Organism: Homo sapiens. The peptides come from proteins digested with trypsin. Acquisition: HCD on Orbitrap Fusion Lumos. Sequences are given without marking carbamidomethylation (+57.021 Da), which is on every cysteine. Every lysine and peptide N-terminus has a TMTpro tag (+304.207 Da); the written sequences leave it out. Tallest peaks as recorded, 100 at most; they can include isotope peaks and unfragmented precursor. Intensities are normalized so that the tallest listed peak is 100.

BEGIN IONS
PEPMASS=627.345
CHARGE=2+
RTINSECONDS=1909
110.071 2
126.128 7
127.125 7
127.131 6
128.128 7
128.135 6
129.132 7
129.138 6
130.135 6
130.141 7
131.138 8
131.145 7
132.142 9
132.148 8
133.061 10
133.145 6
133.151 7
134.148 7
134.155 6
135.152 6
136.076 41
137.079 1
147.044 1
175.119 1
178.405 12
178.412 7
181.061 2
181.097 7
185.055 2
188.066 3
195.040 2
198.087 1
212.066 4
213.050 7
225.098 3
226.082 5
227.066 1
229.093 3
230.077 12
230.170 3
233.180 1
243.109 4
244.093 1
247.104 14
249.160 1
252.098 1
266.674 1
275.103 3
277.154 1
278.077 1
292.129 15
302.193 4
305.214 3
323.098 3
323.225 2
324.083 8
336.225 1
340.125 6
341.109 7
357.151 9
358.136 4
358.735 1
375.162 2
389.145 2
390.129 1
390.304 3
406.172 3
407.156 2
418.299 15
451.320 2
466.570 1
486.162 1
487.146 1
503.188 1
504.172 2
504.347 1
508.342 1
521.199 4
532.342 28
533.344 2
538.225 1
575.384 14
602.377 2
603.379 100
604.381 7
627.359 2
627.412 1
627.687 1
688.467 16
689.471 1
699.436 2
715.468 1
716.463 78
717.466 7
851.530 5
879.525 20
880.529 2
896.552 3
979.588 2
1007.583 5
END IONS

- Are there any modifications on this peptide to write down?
  None to report.

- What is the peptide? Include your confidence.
  LNAIYQNN
Confidence: secure
Alternative assignments: -

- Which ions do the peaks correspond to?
  tag reporter 126.128 | tag reporter 127.125 | tag reporter 127.131 | tag reporter 128.128 | tag reporter 128.135 | tag reporter 129.132 | tag reporter 129.138 | tag reporter 130.135 | tag reporter 130.141 | tag reporter 131.138 | tag reporter 131.145 | tag reporter 132.142 | tag reporter 132.148 | tag reporter 133.145 | tag reporter 133.151 | tag reporter 134.148 | tag reporter 134.155 | tag reporter 135.152 | imm. Y 136.076 | imm. Y 13C 137.079 | y2-H2O 229.093 | y2-NH3 230.077 | int. QN 243.109 | y2 247.104 | int. IY-CO 249.160 | int. IY 277.154 | int. YQ 292.129 | cleaved tag 305.214 | y3-H2O 357.151 | y3-NH3 358.136 | y3 375.162 | a1 390.304 | int. YQN 406.172 | b1 418.299 | a2 504.347 | y4-NH3 521.199 | b2 532.342 | b2 13C 533.344 | y4 538.225 | a3 575.384 | b3 603.379 | b3 13C 604.381 | a4 688.467 | a4 13C 689.471 | b4-NH3 699.436 | b4 716.463 | b4 13C 717.466 | a5 851.530 | b5 879.525 | b5 13C 880.529 | a6 979.588 | b6 1007.583